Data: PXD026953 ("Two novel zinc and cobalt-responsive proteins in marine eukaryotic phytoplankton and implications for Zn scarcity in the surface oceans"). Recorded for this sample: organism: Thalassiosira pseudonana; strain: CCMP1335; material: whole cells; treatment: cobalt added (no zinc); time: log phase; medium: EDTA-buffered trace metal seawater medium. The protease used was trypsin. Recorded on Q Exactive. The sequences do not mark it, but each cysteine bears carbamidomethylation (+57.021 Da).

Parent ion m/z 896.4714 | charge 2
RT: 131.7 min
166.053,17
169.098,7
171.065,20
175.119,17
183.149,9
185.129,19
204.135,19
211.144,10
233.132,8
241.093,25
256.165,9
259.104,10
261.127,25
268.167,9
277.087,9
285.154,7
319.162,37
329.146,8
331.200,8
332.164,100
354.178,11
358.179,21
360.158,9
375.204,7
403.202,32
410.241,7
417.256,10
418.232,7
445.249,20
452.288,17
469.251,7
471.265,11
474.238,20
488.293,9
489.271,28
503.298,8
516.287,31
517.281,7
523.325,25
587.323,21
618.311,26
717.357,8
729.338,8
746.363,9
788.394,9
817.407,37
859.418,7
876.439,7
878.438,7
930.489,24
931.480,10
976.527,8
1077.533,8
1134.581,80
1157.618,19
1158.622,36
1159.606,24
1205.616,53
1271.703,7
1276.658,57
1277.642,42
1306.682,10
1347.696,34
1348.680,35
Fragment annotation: y2 +GK at 204.135, y3 +D at 319.162, y4 +V at 418.232, y5 +A at 489.271, y6 +E at 618.311, y7 +Q at 746.363, y8 +A at 817.407, y9 +L at 930.489, y11 +GF at 1134.581, y12 +A at 1205.616, y13 +A at 1276.658, y14 +A at 1347.696, b2 +LA at 185.129, b3 +M(+15.99) at 332.164, b4 +L at 445.249, b5 +A at 516.287, b6 +A at 587.323, y7-NH3 at 729.338, b3-CH4SO at 268.167, b5-CH4SO at 452.288, b6-CH4SO at 523.325, b12-NH3 at 1157.618, a4 at 417.256, a5 at 488.293, M(+15.99)L-CO internal at 233.132, LAA internal at 256.165, M(+15.99)L internal at 261.127, AQE internal at 329.146, AM(+15.99)LA internal at 403.202
Top candidate: LAM(+15.99)LAAAGFLAQEAVDGK (0.99)
Mods: oxidation on M3 | Molecular formula: C79H130N20O25S | Calculated mass: 1790.9237 Da | Mass error: +2.6 ppm | Intensity explained: 63% | Bonds covered: 14 of 17 | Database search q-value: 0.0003 | Precursor neutral mass: 1790.928 Da